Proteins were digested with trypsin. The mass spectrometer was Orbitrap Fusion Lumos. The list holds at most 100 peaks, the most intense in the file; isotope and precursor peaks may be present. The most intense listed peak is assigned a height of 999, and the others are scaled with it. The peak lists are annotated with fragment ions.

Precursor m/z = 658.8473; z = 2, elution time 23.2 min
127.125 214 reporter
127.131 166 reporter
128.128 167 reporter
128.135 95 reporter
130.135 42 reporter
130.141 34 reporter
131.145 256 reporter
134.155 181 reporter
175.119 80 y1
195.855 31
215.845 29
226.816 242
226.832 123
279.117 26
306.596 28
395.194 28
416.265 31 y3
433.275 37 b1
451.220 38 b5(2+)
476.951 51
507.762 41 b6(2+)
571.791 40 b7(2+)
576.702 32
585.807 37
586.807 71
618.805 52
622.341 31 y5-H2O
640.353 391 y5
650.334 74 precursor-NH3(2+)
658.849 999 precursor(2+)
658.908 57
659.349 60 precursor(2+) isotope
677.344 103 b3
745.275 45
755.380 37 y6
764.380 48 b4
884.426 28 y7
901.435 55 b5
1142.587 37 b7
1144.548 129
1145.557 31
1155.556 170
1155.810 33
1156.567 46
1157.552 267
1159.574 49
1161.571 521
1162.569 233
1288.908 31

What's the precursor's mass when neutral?
1315.680 Da; that is (m/z − 1.00728) times 2.

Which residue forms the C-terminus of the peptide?
Arginine (R).

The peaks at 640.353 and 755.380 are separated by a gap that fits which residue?
A residue mass of 115.027, that of aspartate (D), matches the observed gap of 115.027.

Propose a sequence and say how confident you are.
(tmtpro)-QEDSHLQR (confident)

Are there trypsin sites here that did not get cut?
There are none.

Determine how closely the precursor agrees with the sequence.
Theoretical m/z 658.8475; mass error -0.4 ppm.